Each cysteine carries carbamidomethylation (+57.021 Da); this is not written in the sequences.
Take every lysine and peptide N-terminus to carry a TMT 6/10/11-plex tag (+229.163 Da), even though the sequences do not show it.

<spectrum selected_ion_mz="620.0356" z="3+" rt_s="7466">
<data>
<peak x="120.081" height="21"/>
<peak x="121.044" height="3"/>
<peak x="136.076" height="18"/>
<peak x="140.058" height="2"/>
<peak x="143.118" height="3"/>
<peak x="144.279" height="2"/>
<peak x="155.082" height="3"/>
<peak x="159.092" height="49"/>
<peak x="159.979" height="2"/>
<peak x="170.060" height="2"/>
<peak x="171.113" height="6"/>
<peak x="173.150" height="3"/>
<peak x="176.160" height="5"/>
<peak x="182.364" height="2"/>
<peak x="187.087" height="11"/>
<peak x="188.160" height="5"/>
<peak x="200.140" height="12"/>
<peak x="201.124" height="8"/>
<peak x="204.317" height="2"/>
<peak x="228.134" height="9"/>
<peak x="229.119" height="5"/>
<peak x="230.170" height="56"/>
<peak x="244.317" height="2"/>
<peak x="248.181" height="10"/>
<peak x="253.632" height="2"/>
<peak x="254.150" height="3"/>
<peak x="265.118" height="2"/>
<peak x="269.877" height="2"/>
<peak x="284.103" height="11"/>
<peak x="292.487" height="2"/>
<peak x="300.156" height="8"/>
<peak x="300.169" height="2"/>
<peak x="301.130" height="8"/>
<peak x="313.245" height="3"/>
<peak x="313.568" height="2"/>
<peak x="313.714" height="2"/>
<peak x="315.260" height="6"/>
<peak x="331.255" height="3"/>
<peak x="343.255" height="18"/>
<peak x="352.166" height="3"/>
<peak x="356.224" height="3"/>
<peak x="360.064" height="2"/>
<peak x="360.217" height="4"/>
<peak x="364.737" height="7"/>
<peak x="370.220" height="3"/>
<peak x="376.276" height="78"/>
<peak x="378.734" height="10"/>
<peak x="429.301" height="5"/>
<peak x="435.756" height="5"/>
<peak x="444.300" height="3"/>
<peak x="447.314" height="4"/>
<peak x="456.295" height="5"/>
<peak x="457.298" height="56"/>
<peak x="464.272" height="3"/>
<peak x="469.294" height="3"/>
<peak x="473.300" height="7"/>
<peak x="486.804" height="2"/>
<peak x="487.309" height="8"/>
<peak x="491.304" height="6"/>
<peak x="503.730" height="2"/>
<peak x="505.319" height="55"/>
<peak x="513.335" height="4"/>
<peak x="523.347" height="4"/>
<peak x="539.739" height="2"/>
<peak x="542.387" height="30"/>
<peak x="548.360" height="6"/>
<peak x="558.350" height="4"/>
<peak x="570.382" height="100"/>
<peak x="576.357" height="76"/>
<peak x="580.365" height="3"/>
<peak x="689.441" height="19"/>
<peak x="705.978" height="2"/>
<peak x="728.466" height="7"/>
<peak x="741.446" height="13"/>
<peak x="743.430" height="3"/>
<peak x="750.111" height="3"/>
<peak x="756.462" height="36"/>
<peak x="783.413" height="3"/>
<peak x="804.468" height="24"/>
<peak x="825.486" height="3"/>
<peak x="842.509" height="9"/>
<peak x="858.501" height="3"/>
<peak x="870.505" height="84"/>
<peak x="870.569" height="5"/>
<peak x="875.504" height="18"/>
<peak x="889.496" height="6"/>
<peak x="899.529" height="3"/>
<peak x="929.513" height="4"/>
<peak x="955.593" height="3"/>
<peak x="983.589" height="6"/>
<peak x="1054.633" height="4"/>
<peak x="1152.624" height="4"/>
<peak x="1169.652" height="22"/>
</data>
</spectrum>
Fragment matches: 376.276 y1 +K, 505.319 y2 +E, 576.357 y3 +A, 689.441 y4 +I, 804.468 y5 +D, 875.504 y6 +A, 343.255 b1 +L, 457.298 b2 +N, 570.382 b3 +I, 756.462 b4 +W, 870.505 b5 +N, 983.589 b6 +I, 1054.633 b7 +A, 1169.652 b8 +D, 487.309 y2-H2O, 558.350 y3-H2O, 1152.624 b8-NH3, 315.260 a1, 429.301 a2, 542.387 a3, 728.466 a4, 842.509 a5, 955.593 a6, 200.140 int NI-CO, 201.124 int DI-CO, 228.134 int NI, 229.119 int DI, 300.156 int IAD, 300.169 int IW, 301.130 int WN, 159.092 immonium W, 230.170 whole tag
Possible sequences:
* LNIWNIADIAEK, probability 99%
Modifications: only the fixed ones
Elemental formula: C80[13C]8H142N18[15N]2O23
Calculated mass: 1857.0766 Da
Precursor mass error: +4.5 ppm
Matched intensity: 75%
Cleavages seen: 11 of 11
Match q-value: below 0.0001
Organism: Mus musculus

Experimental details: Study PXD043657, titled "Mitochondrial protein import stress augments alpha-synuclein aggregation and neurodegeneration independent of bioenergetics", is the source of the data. Origin (species): Mus musculus. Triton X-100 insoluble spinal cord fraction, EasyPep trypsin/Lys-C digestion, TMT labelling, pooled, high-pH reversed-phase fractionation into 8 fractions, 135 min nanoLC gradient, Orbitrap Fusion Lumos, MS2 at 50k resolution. Recorded for this sample: material: spinal cord, Triton X-100 insoluble fraction; extract: 0.5% Triton X-100 insoluble fraction. The peptides come from proteins digested with trypsin. Data were collected on Orbitrap Fusion Lumos.